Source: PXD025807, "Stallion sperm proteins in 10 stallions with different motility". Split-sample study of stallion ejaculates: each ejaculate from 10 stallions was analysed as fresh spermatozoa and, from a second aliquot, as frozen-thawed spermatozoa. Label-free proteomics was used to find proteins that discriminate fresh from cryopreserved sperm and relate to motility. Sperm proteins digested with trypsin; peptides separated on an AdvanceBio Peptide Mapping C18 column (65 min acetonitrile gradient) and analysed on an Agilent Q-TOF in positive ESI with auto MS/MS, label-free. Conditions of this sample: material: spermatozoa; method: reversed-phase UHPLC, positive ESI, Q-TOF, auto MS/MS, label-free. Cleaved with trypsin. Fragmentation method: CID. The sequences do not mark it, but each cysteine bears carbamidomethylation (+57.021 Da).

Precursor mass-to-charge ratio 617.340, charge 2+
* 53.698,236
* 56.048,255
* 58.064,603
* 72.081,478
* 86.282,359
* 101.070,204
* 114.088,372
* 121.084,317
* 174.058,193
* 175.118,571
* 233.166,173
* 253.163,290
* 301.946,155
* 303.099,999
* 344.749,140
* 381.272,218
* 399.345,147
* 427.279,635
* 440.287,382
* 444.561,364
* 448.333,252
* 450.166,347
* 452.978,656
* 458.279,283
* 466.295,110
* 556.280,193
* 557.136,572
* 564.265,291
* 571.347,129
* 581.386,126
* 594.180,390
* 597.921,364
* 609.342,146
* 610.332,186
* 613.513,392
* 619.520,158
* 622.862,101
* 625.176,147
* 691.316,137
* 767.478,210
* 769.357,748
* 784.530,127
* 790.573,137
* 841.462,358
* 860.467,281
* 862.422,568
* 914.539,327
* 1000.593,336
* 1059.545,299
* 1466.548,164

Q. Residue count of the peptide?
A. Length: 9 residues.

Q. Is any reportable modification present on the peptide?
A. Yes, it bears acetylation on the N-terminus.

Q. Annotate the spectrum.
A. 175.118 -> y1, 784.530 -> y6, 466.295 -> y7++, 174.058 -> b1, 303.099 -> b2, 450.166 -> b3, 691.316 -> b5, 1059.545 -> b8, 427.279 -> y3-NH3, 767.478 -> y6-NH3, 72.081 -> Imm-V, 101.070 -> Imm-Q

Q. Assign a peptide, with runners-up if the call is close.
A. (ac)-MEFLQVLRR, probability 99%

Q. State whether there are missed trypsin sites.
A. The missed-cleavage count is 1, with no cut after R8.